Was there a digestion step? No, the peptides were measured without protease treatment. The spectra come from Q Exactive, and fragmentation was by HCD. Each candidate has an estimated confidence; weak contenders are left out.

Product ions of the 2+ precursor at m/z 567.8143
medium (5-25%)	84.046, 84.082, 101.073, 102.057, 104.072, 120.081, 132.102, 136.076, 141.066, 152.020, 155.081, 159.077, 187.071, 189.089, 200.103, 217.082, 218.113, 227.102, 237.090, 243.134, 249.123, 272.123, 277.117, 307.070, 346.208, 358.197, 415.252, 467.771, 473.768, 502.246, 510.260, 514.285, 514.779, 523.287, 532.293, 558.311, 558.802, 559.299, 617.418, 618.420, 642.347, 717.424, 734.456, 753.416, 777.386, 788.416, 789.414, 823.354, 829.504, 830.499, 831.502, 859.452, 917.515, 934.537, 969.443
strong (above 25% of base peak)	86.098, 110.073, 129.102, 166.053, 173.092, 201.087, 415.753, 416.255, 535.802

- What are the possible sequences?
  AEAEKLFKQA, 99%

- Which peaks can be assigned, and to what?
  86.098 -> Imm-L/I, 120.081 -> Imm-F, 173.092 -> a2, 200.103 -> y2-H2O, 201.087 -> b2, 218.113 -> y2, 272.123 -> b3, 346.208 -> y3, 467.771 -> y8 2+, 514.285 -> b9-H2O 2+, 514.779 -> b9-NH3 2+, 523.287 -> b9 2+, 532.293 -> y9 2+, 558.802 -> precursor-H2O 2+, 559.299 -> precursor-NH3 2+, 642.347 -> b6, 717.424 -> y6-NH3, 734.456 -> y6, 789.414 -> b7, 917.515 -> b8, 934.537 -> y8

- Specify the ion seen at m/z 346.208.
  m/z: 346.208 | Ion: y3 | Description: the last 3 residues (KQA), charge 1+

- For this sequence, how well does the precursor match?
  Using the theoretical m/z of 567.8113, one obtains an error of +5.3 ppm.